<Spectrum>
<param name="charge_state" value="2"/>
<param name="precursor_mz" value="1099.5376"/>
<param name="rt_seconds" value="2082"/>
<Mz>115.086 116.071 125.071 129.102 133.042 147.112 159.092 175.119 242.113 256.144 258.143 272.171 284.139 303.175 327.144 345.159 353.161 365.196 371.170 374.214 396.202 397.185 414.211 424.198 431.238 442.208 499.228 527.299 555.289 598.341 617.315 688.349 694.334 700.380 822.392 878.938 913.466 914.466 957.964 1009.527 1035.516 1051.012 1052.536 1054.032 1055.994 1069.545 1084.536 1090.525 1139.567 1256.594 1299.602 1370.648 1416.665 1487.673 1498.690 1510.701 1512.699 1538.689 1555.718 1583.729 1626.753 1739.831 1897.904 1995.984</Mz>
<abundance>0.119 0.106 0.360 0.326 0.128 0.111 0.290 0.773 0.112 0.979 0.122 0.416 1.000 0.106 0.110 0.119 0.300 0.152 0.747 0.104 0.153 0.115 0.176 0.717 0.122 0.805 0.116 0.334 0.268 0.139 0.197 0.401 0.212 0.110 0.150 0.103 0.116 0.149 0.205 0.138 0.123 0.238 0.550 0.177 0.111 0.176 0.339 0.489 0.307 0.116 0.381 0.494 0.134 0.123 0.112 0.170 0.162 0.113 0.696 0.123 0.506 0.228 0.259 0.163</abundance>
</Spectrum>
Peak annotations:
175.119 → y1
303.175 → y2
374.214 → y3
431.238 → y4
617.315 → y5
688.349 → y6
1069.545 → y9
694.334 → y12++
822.392 → y15++
878.938 → y16++
914.466 → y17++
957.964 → y18++
1051.012 → y19++
284.139 → b2
371.170 → b3
442.208 → b4
555.289 → b5
1510.701 → b14
414.211 → y4-NH3
1052.536 → y9-NH3
1139.567 → y10-NH3
1299.602 → y11-NH3
1370.648 → y12-NH3
1498.690 → y13-NH3
1555.718 → y14-NH3
1626.753 → y15-NH3
1739.831 → y16-NH3
1897.904 → y18-NH3
353.161 → b3-H2O
424.198 → b4-H2O
256.144 → a2
527.299 → a5
1090.525 → prec-H2O++
133.042 → imm. C(cam)
159.092 → imm. W
Call: PWSALAGQAC[Carbamidomethyl]SPQRAWGAQR (0.99)
PTMs: carbamidomethylation on C10; Formula: C95H144N32O27S; Bonds covered: 13 of 19; Observed mass: 2197.061 Da

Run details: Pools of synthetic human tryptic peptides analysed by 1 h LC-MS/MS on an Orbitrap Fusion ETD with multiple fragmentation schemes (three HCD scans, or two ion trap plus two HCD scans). Experimental condition: run type: standard. For these spectra the fragmentation method was HCD. These are synthetic peptides, not a digest.